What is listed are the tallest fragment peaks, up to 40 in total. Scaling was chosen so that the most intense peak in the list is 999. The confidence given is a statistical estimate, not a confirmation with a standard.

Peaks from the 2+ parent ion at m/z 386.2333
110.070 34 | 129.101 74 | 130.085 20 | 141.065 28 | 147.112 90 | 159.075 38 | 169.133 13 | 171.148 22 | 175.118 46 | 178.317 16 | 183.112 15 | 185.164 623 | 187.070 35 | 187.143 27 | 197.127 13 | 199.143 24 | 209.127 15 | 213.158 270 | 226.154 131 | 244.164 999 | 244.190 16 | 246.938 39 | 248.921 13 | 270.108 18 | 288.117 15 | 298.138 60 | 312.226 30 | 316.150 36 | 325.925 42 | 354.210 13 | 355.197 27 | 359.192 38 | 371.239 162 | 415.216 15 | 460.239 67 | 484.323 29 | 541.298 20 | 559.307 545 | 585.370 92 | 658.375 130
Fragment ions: {"y1": 147.112, "y2": 244.164, "y3": 359.192, "y4": 460.239, "y5": 559.307, "y6": 658.375, "b2": 213.158, "b3": 312.226, "y1-H2O": 129.101, "y1-NH3": 130.085, "y2-H2O": 226.154, "y5-H2O": 541.298, "a2": 185.164, "internal VV-CO": 171.148, "internal VV": 199.143, "internal VTD-H2O": 298.138, "internal VTD": 316.150, "internal VVTD": 415.216}
Call: LVVTDPK, very high
Modified residues: none | Elemental formula: C35H62N8O11 | Monoisotopic mass: 770.4538 Da | Matched intensity: 81% | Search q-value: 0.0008 | Measured neutral mass: 770.452 Da | Order not fixed by the main ion series: none

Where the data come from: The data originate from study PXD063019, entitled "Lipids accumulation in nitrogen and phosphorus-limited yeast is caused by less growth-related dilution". The study's record names Yarrowia lipolytica and Rhodotorula toruloides. The sample: strain: IFO0880; material: cells; method: label-free data-dependent acquisition, Orbitrap Fusion Lumos. The proteins had been digested by trypsin. Which fragmentation method? HCD.